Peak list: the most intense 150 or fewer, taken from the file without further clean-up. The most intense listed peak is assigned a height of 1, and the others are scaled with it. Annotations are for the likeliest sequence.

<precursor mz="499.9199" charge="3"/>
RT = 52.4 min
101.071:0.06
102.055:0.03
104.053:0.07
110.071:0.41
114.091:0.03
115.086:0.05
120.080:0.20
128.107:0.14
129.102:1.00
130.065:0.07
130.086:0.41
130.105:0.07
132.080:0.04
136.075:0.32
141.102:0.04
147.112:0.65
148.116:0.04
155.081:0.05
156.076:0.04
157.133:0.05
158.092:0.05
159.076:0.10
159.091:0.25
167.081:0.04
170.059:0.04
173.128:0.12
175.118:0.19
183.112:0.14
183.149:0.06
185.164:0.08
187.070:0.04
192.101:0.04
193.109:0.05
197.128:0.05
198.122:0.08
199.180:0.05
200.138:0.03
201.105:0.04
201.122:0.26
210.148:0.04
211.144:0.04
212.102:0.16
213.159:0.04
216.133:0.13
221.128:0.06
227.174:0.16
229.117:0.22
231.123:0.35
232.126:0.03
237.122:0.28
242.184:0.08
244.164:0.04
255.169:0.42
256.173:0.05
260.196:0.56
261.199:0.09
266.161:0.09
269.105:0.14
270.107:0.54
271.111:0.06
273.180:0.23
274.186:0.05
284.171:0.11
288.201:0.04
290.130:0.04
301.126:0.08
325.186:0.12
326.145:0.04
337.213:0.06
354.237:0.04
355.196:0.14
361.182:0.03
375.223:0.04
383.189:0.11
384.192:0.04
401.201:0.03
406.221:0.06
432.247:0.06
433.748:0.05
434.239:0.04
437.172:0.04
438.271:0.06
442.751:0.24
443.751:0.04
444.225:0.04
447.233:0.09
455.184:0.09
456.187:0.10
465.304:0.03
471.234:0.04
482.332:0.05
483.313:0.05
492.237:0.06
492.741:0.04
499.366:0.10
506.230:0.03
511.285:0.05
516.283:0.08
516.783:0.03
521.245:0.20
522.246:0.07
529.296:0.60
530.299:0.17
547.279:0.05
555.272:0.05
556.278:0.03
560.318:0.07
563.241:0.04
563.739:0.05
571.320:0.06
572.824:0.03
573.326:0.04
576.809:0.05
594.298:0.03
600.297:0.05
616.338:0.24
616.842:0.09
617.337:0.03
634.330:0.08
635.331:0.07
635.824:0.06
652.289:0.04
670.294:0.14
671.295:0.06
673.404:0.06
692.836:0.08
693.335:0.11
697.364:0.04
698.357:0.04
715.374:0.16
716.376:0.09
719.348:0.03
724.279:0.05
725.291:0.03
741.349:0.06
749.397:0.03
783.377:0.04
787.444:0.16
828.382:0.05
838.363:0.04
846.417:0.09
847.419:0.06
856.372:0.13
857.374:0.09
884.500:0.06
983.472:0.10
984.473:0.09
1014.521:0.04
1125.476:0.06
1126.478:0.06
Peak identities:
ion	m/z
y1 +K	147.112
y2 +I	260.196
y3 +D	375.223
y4 +G	432.247
y5 +P	529.296
y6 +W	715.374
y7 +M	846.417
y8 +H	983.472
y8++	492.237
y12++	692.836
b2 +LD	229.117
b7	783.377
y1-H2O	129.102
y1-NH3	130.086
y2-H2O	242.184
y5-H2O	511.285
y6-H2O	697.364
y9-H2O++	547.279
b6-H2O	634.330
b7-H2O++	383.189
a2	201.122
internal-PGD	270.107
internal-HMW	455.184
internal-WPGD	456.187
M immonium	104.053
H immonium	110.071
W immonium	159.091
y1-H2O M+1	130.105
y1 M+1	148.116
y2 M+1	261.199
internal-PGD M+1	271.111
y8++ M+1	492.741
y5 M+1	530.299
y12++ M+1	693.335
y6 M+1	716.376
y7 M+1	847.419
y8 M+1	984.473
Candidates: {"LDASKHMWPGDIK": "tentative, 50%", "IDASKHMWPGDIK": "tentative, 50%"}
Precursor neutral mass: 1496.738 Da

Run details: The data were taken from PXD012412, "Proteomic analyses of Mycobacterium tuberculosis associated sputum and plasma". Organisms in this study: Mycobacterium tuberculosis and Homo sapiens. Conditions of this sample: extract: FASP tryptic digest. Proteins were digested with trypsin. Mass spectrometer Q Exactive, fragmentation HCD.